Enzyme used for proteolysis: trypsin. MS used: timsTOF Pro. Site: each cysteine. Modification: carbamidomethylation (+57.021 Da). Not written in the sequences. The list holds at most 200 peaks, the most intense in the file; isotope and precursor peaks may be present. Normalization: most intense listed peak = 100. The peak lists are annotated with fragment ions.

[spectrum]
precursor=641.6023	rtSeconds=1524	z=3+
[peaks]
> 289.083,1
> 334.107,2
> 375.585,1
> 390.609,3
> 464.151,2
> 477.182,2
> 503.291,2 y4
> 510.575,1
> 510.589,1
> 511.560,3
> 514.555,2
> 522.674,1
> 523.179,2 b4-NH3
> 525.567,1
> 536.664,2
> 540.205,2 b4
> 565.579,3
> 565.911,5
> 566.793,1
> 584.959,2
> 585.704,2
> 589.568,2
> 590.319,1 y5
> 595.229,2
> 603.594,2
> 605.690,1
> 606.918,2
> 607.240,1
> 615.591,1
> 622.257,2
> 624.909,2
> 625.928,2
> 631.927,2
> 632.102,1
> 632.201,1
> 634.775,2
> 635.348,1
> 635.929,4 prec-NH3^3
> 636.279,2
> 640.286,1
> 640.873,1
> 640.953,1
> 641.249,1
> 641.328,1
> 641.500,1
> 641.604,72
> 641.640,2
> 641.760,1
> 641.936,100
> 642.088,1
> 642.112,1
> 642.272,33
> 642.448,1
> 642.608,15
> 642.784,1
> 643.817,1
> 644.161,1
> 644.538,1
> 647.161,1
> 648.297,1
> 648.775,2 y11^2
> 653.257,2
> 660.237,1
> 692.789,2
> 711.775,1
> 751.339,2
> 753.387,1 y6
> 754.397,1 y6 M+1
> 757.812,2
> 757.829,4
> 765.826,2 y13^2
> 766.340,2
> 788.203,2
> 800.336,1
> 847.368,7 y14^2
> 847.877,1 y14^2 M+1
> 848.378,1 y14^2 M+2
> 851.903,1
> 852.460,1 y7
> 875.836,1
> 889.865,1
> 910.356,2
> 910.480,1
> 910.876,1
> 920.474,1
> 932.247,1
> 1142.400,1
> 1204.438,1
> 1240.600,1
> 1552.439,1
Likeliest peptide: NDYFSDFSGVYSQISR with a calcium ion in place of two protons (+37.947 Da); the site is not settled
Confidence in the match: fairly confident, 90%